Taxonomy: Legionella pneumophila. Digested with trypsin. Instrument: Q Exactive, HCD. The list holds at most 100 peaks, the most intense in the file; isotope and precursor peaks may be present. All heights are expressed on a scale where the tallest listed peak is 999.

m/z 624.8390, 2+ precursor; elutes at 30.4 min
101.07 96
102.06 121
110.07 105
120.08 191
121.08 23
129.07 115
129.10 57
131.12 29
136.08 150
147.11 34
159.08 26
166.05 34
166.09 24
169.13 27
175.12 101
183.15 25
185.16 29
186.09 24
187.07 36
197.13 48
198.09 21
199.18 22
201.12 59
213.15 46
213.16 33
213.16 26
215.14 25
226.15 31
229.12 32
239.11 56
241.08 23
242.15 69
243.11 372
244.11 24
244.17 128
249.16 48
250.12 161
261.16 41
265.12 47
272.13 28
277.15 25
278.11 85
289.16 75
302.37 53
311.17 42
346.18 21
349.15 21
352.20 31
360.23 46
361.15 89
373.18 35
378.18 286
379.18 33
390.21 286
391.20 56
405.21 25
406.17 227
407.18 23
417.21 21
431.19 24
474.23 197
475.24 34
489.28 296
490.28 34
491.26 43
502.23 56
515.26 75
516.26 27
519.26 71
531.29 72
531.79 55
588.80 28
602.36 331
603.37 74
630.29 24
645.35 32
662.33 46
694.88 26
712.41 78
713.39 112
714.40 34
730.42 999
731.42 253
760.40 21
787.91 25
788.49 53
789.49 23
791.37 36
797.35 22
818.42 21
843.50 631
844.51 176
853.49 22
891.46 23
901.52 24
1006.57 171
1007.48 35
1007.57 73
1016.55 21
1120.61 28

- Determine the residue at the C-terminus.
  Arginine [R].

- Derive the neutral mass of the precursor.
  The expression (m/z − 1.00728) × 2 evaluates to 1247.663 Da.

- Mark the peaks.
  175.12 -> y_1 | 289.16 -> y_2 | 390.21 -> y_3 | 489.28 -> y_4 | 602.36 -> y_5 | 730.42 -> y_6 | 843.50 -> y_7 | 1006.57 -> y_8 | 1120.61 -> y_9 | 129.07 -> b_2 | 243.11 -> b_3 | 406.17 -> b_4 | 519.26 -> b_5 | 760.40 -> b_7 | 272.13 -> y_2-17 | 373.18 -> y_3-17 | 712.41 -> y_6-18 | 713.39 -> y_6-17 | 502.23 -> b_5-17 | 630.29 -> b_6-17 | 101.07 -> a_2 | 378.18 -> a_4 | 491.26 -> a_5 | 185.16 -> int(LV-28) | 186.09 -> int(AN) | 201.12 -> int(VT) | 213.16 -> int(LV) | 242.15 -> int(IQ) | 249.16 -> int(YI-28) | 250.12 -> int(NY-28) | 277.15 -> int(YI) | 278.11 -> int(NY) | 349.15 -> int(ANY) | 391.20 -> int(NYI) | 405.21 -> int(YIQ) | 136.08 -> imm Y | 244.11 -> b_3 13C | 379.18 -> a_4 13C | 407.18 -> b_4 13C | 490.28 -> y_4 13C | 603.37 -> y_5 13C | 714.40 -> y_6-17 13C | 731.42 -> y_6 13C | 844.51 -> y_7 13C | 1007.57 -> y_8 13C

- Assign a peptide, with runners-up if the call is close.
  GANYIQLVTNR
Confidence: very high
Close rivals: -

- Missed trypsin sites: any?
  No site was missed.

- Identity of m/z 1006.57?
  The peak at m/z 1006.57 is the ion y_8, which here means the last 8 residues (YIQLVTNR), charge 1+.

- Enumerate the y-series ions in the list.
  y1, y2, y3, y4, y5, y6, y7, y8 and y9.